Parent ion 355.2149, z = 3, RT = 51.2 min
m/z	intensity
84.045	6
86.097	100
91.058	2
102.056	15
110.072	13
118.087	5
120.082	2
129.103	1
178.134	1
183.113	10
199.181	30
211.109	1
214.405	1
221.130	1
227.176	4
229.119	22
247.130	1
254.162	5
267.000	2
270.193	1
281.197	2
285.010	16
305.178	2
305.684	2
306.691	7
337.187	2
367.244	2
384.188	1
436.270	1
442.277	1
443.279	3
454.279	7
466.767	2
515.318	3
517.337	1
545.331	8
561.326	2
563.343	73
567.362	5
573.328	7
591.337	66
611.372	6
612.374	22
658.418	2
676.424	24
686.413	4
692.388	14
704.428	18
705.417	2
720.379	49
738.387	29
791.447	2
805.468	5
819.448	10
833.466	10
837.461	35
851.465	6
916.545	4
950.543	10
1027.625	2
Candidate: PRISHEVLL - firm
PTMs: none; Chemical formula: C48H82N14O13; Share of listed intensity explained: 54%; Bonds covered: 7 of 8; From protein: WD repeat-containing protein 81 (WDR81, Q562E7); Position in protein: 1366-1374; Taxon: Homo sapiens; Neutral mass: 1062.623 Da; Residues whose order the peaks leave open: P1-R2
Peak assignments:
86.097: immonium L/I
563.343: a5
591.337: b5
720.379: b6
102.056: immonium E
692.388: a6
110.072: immonium H
819.448: b7
454.279: b4
573.328: b5-H2O
84.045: immonium E-H2O
254.162: b2
227.176: y2-H2O
305.684: y5^2
367.244: b3
466.767: b8^2
436.270: b4-H2O

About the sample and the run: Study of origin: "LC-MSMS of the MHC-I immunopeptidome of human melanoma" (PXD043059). Sample organism: Homo sapiens. Experimental condition: extract: MHC class I immunoprecipitated peptides. Keep in mind that nobody digested this sample with a protease before measuring it. The spectra were recorded on orbitrap.